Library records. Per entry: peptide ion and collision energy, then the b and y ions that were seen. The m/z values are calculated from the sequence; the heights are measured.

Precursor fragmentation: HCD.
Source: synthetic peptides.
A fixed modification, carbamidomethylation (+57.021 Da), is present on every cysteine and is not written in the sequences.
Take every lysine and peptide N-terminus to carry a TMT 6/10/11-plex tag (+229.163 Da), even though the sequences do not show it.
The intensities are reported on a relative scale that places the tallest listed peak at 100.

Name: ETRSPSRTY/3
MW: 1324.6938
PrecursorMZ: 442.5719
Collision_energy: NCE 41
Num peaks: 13
182.081 30 y1
283.129 15 y2
308.684 50 b3^2
312.161 7 y5^2
352.200 52 b4^2
359.213 100 b1
444.243 18 b6^2
460.260 66 b2
484.251 36 y8^2
526.262 44 y4
623.315 91 y5
710.347 52 y6
887.478 8 b6

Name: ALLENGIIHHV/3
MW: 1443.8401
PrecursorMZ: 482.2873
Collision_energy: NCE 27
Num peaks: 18
118.086 9 y1
253.148 21 y4^2
255.145 56 y2
301.207 11 b1
309.690 9 y5^2
338.200 14 y6^2
392.204 42 y3
395.222 22 y7^2
414.291 68 b2
505.288 97 y4
527.375 100 b3
618.372 14 y5
656.418 76 b4
675.394 33 y6
770.461 10 b5
789.437 24 y7
827.482 61 b6
940.567 8 b7

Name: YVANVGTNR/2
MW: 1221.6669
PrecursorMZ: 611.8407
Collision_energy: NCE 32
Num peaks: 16
175.119 46 y1
289.162 6 y2
390.210 3 y3
393.234 70 b1
447.231 14 y4
492.302 48 b2
546.299 9 y5
563.339 32 b3
660.342 23 y6
677.382 96 b4
731.379 70 y7
776.450 58 b5
830.448 100 y8
833.472 42 b6
934.520 23 b7
1048.562 38 b8

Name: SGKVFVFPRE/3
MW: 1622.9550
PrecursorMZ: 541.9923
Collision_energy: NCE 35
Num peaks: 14
148.060 4 y1
317.202 7 b1
366.244 10 b3^2
401.214 14 y3
415.779 15 b4^2
489.313 58 b5^2
538.847 100 b6^2
548.283 10 y4
612.381 76 b7^2
647.351 6 y5
654.387 14 y9^2
660.908 5 b8^2
794.420 10 y6
893.488 6 y7

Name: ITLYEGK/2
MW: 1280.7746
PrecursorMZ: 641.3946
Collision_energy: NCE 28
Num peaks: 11
343.254 78 b1
376.276 9 y1
433.297 61 y2
444.302 35 b2
557.386 39 b3
562.340 32 y3
720.449 24 b4
725.403 54 y4
838.487 29 y5
849.492 36 b5
939.535 100 y6

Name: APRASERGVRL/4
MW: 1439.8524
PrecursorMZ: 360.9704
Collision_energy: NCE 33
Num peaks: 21
132.102 5 y1
222.650 1 y4^2
277.684 19 b3^2
288.203 10 y2
300.701 12 y5^2
301.207 78 b1
313.203 6 b4^2
333.196 100 b7^3
352.203 23 b8^3
365.222 7 y6^2
380.891 12 y10^3
385.226 8 b9^3
387.271 5 y3
408.738 21 y7^2
421.240 24 b6^2
437.260 2 b10^3
444.257 27 y8^2
444.293 14 y4
570.833 1 y10^2
577.336 3 b9^2
712.430 2 b5

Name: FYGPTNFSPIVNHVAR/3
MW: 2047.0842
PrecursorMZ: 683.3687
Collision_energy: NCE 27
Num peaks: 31
175.119 4 y1
241.645 1 y4^2
246.156 2 y2
298.667 1 y5^2
345.224 3 y3
348.201 4 y6^2
377.239 3 b1
404.743 1 y7^2
453.269 62 y8^2
482.283 4 y4
496.785 20 y9^2
540.302 7 b2
570.320 4 y10^2
596.326 14 y5
597.323 24 b3
627.341 2 y11^2
695.395 21 y6
795.424 17 b5
808.479 9 y7
836.434 3 y15^2
852.441 2 b13^2
901.975 2 b14^2
905.532 100 y8
909.467 50 b6
992.564 26 y9
1056.535 11 b7
1139.632 4 y10
1143.567 22 b8
1253.675 1 y11
1353.704 1 b10
1354.723 1 y12

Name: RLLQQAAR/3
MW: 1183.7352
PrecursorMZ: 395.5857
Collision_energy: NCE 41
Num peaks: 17
175.119 100 y1
193.639 27 b1^2
246.156 16 y2
250.181 3 b2^2
306.723 7 b3^2
317.193 28 y3
370.753 25 b4^2
386.271 6 b1
434.782 26 b5^2
445.252 22 y4
470.301 6 b6^2
573.310 18 y5
612.439 7 b3
686.394 8 y6
740.498 8 b4
799.478 10 y7
868.557 2 b5

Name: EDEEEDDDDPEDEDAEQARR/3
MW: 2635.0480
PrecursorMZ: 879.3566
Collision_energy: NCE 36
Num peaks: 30
175.119 7 y1
265.662 4 y4^2
331.220 1 y2
359.213 3 b1
365.701 26 y6^2
402.257 1 y3
423.215 4 y7^2
474.240 8 b2
487.736 21 y8^2
530.316 2 y4
545.250 7 y9^2
603.282 5 b3
609.771 1 y10^2
658.297 100 y11^2
715.811 8 y12^2
730.395 5 y6
732.325 6 b4
773.324 4 y13^2
830.838 5 y14^2
845.422 1 y7
861.368 5 b5
974.465 2 y8
976.394 9 b6
1081.915 2 y18^2
1091.421 8 b7
1206.448 11 b8
1231.475 2 b19^2
1315.587 3 y11
1321.475 37 b9
1662.598 1 b12